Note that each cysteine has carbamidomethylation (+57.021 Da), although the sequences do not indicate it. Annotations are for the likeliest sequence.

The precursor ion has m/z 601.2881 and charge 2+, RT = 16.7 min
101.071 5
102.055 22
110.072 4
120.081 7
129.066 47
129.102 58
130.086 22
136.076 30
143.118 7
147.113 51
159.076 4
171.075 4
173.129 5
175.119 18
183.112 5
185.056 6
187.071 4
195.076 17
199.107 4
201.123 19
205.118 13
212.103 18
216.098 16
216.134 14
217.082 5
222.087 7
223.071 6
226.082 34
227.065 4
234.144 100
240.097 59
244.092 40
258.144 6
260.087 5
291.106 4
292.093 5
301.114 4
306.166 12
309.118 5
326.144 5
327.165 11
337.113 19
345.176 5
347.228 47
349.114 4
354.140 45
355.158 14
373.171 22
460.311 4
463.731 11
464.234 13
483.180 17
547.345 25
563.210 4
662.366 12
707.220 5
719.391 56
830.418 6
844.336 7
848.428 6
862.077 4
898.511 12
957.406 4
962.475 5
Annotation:
y1: 147.11
y2: 234.14
y3: 347.23
y4: 460.31
y5: 547.35
y6: 662.37
y7: 719.39
y8: 848.43
y9: 962.48
b2: 240.10
b3: 354.14
b4: 483.18
y1-H2O: 129.10
y1-NH3: 130.09
y2-H2O: 216.13
y8-H2O: 830.42
b2-H2O: 222.09
b2-NH3: 223.07
b3-NH3: 337.11
a2: 212.10
a3: 326.14
internal EG-CO: 159.08
internal SI-CO: 173.13
internal SI-H2O: 183.11
internal EG: 187.07
internal SI: 201.12
internal NE-CO: 216.10
internal NE-H2O: 226.08
internal NE: 244.09
internal GDS: 260.09
internal NEG: 301.11
internal GDSI: 373.17
Q immonium: 101.07
E immonium: 102.06
Matches:
- [Gln->pyro-Glu]-QQNEGDSIISK 99%
Modified residues: cyclisation to pyroglutamate on the N-terminus
Monoisotopic mass: 1200.5622 Da
Share of listed intensity explained: 72%
Bond coverage: 9 of 10
Source protein: Thyroid receptor-interacting protein 11 (TRIP11, Q15643)
Position in protein: 521-531

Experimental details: Taxonomy: Homo sapiens. Sample conditions: run type: fraction series; material: post-mortem brain tissue; clinical group: dementia; fraction: ERLIC fraction 16. Proteins were digested with trypsin. Fragmentation mode: HCD.